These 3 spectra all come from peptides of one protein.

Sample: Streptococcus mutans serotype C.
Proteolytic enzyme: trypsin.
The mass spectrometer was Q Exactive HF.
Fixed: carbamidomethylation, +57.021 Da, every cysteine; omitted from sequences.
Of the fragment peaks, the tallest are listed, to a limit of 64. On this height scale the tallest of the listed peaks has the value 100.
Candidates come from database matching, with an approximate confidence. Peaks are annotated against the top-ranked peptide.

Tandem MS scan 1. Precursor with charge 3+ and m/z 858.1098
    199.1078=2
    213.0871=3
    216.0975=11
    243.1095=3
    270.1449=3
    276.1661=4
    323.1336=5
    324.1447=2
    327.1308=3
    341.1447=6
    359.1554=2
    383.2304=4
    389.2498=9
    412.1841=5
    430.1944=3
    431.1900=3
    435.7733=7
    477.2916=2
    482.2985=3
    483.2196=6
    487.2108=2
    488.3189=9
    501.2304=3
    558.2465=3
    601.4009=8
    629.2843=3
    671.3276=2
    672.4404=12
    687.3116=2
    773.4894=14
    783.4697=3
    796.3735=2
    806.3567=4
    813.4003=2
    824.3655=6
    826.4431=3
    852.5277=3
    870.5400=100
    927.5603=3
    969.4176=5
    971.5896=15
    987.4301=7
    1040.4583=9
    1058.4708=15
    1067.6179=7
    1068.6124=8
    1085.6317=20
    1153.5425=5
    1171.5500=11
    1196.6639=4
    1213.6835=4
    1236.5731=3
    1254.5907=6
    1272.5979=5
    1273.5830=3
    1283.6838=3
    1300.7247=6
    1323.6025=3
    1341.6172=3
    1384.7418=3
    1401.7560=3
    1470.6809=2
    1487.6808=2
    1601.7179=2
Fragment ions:
y2: 276.17
y3: 389.25
y4: 488.32
y5: 601.40
y6: 672.44
y7: 773.49
y8: 870.54
y8 2+: 435.77
y9: 971.59
y10: 1085.63
y11: 1213.68
y12: 1300.72
y13: 1401.76
b3: 359.16
b4: 430.19
b5: 501.23
b6: 687.31
b7: 824.37
b8: 987.43
b9: 1058.47
b10: 1171.55
b11: 1272.60
b13: 1487.68
b14: 1601.72
y8-H2O: 852.53
y9-H2O 2+: 477.29
y10-H2O: 1067.62
y10-NH3: 1068.61
y11-NH3: 1196.66
y12-NH3: 1283.68
y13-NH3: 1384.74
b2-H2O: 213.09
b3-H2O: 341.14
b4-H2O: 412.18
b5-H2O: 483.22
b7-H2O: 806.36
b8-H2O: 969.42
b9-H2O: 1040.46
b10-H2O: 1153.54
b11-H2O: 1254.59
b12-H2O: 1341.62
b13-NH3: 1470.68
a7: 796.37
TP internal: 199.11
SQ internal: 216.10
QN internal: 243.11
PTA internal: 270.14
WH internal: 324.14
PTAL internal: 383.23
TSQN internal: 431.19
PTALV internal: 482.30
WHY internal: 487.21
AWHY internal: 558.25
Rank 1: ETQAAWHYALTSQNTPTALVLTR
Conf.: 99%

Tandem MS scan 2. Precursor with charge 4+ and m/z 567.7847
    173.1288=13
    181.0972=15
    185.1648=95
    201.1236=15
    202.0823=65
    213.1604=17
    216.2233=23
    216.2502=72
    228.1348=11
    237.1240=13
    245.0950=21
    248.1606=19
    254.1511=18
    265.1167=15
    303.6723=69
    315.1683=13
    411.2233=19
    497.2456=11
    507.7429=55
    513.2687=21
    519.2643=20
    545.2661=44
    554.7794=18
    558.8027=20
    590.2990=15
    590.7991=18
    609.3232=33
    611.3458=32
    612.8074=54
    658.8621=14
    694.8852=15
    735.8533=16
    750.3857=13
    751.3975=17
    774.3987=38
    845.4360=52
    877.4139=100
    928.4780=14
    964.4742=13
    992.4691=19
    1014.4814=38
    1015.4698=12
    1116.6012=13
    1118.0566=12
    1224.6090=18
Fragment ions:
y2: 248.16
y3: 411.22
y5: 611.35
y6: 774.40
y7: 845.44
y8: 992.47
y9 2+: 545.27
b5: 497.25
b8: 750.39
b11 2+: 519.26
b12 2+: 554.78
b13 2+: 590.30
y8-CH4SO: 928.48
y9-CH4SO 2+: 513.27
PGV internal: 254.15
b13 2+ 13C: 590.80
Rank 1: SKSGHPGVVMGAAPM[+15.9949]AYSLYTK
Conf.: 99%

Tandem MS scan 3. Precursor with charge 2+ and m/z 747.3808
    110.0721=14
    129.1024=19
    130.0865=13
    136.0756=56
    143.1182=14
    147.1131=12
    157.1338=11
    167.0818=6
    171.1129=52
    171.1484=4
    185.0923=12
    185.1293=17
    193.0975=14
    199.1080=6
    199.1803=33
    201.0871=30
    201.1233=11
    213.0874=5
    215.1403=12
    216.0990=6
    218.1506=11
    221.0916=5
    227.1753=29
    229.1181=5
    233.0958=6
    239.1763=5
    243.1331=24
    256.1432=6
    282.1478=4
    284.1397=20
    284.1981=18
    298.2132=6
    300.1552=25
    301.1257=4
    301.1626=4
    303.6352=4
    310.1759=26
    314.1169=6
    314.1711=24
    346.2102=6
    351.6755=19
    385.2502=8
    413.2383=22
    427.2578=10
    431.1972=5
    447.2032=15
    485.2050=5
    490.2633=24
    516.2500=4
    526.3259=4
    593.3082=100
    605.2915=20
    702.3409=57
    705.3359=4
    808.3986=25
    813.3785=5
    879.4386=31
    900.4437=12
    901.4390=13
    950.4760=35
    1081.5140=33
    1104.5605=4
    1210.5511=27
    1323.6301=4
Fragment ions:
y1: 147.11
y2: 310.18
y4: 593.31
y6: 808.40
y7: 879.44
y8: 950.48
y9: 1081.51
y10: 1210.55
y11: 1323.63
b2: 171.11
b3: 284.20
b4: 413.24
b9: 901.44
y1-H2O: 129.10
y1-NH3: 130.09
a2: 143.12
AI-CO internal: 157.13
AI internal: 185.13
IE-CO internal: 215.14
SQ internal: 216.10
IE internal: 243.13
PW-CO internal: 256.14
PW internal: 284.14
AIE internal: 314.17
PWY internal: 447.20
Imm-Y: 136.08
Rank 1: VAIEMAASQPWYK
Conf.: 90%
Another precursor seems to contribute: ILAEVVGYGSNCDAYHMTTPTPDGSGAAK (4+, m/z 746.34): y2 218.15, b2 227.18, b3 298.21, y4 346.21, b4 427.26, y6 490.26, b5 526.33, y7 605.29, y8 702.34, y10 900.44

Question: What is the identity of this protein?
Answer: Transketolase (tkt, A0AAX1K0X2).

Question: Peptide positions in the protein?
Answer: SKSGHPGVVMGAAPMAYSLYTK (20-41), ETQAAWHYALTSQNTPTALVLTR (495-517), VAIEMAASQPWYK (604-616).

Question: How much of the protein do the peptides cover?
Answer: Residue count: 58 covered of 657 total (9%).